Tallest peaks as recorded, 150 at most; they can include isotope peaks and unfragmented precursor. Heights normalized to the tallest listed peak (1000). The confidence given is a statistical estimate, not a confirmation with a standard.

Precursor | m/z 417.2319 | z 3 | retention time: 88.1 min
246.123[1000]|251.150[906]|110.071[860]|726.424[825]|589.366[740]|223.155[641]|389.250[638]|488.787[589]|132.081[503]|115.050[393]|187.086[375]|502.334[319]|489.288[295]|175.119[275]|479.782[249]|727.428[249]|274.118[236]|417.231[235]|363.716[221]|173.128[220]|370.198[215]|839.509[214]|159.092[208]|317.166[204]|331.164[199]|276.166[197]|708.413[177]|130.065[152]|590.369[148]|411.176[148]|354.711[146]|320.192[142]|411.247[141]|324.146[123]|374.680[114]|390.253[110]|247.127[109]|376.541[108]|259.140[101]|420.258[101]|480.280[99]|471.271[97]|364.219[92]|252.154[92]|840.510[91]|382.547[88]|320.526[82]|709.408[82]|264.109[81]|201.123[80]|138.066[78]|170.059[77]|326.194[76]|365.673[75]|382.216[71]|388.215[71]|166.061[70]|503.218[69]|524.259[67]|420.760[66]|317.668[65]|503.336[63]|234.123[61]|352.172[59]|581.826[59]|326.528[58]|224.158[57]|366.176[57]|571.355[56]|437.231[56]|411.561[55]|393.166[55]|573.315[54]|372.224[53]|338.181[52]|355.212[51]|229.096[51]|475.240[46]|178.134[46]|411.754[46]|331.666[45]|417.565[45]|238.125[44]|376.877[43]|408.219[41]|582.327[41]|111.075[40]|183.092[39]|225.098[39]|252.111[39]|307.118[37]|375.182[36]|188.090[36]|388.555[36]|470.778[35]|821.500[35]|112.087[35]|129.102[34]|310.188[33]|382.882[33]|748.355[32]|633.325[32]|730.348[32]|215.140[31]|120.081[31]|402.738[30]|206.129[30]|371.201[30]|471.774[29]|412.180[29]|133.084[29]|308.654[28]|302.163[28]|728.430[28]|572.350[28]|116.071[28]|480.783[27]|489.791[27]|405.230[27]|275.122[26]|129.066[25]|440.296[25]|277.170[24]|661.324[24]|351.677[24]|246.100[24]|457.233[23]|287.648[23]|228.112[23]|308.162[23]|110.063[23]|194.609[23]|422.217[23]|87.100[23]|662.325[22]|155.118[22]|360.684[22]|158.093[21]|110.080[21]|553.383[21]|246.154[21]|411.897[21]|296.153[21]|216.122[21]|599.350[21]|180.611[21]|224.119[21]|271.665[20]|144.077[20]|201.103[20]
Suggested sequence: SWHLHSLLTR
Confidence: 99%
Runners-up: -
Monoisotopic mass: 1248.6727 Da
Source protein: Delta(3,5)-Delta(2,4)-dienoyl-CoA isomerase, mitochondrial (ECH1, A0A3Q1LZE5)
Residues: 203-212
Organism: Bos taurus
Explained peaks:
  175.119 y1
  276.166 y2
  389.250 y3
  502.334 y4
  589.366 y5
  726.424 y6
  363.716 y6^2+
  839.509 y7
  420.258 y7^2+
  488.787 y8^2+
  326.194 y8^3+
  581.826 y9^2+
  274.118 b2
  411.176 b3
  524.259 b4
  661.324 b5
  331.164 b5^2+
  748.355 b6
  374.680 b6^2+
  158.093 y1-NH3
  259.140 y2-NH3
  372.224 y3-NH3
  571.355 y5-H2O
  708.413 y6-H2O
  354.711 y6-H2O^2+
  821.500 y7-H2O
  479.782 y8-H2O^2+
  573.315 y9-NH3^2+
  393.166 b3-H2O
  730.348 b6-H2O
  365.673 b6-H2O^2+
  422.217 b7-H2O^2+
  246.123 a2
  633.325 a5
  417.231 prec^3+
  173.128 int. SL-CO
  201.123 int. SL
  215.140 int. LT
  223.155 int. HL-CO
  225.098 int. HS
  251.150 int. HL
  324.146 int. WH
  338.181 int. LHS
  437.231 int. WHL
  475.240 int. HLHS
  110.071 H immonium
  112.087 R-NH3 immonium
  159.092 W immonium
  111.075 H immonium isotope
  224.158 int. HL-CO isotope
  247.127 a2 isotope
  252.154 int. HL isotope
  275.122 b2 isotope
  277.170 y2 isotope
  326.528 y8^3+ isotope
  331.666 b5^2+ isotope
  355.212 y6-H2O^2+ isotope
  364.219 y6^2+ isotope
  366.176 b6-H2O^2+ isotope
  375.182 b6^2+ isotope
  390.253 y3 isotope
  417.565 prec^3+ isotope
  420.760 y7^2+ isotope
  480.280 y8-H2O^2+ isotope
  480.783 y8-H2O^2+ 2nd isotope
  489.288 y8^2+ isotope
  489.791 y8^2+ 2nd isotope
  503.336 y4 isotope
  582.327 y9^2+ isotope
  590.369 y5 isotope
  727.428 y6 isotope
  728.430 y6 2nd isotope
  840.510 y7 isotope

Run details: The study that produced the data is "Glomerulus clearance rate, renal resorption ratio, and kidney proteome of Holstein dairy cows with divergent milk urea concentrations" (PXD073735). Species: Bos taurus. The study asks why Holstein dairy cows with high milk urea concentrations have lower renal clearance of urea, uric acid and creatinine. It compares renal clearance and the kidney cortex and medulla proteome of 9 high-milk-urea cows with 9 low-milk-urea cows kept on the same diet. The sample: strain: German Holstein; material: kidney cortex and medulla; medium: total mixed ration, 15% crude protein. Protease used: trypsin. Note that the instrument was Q Exactive HF.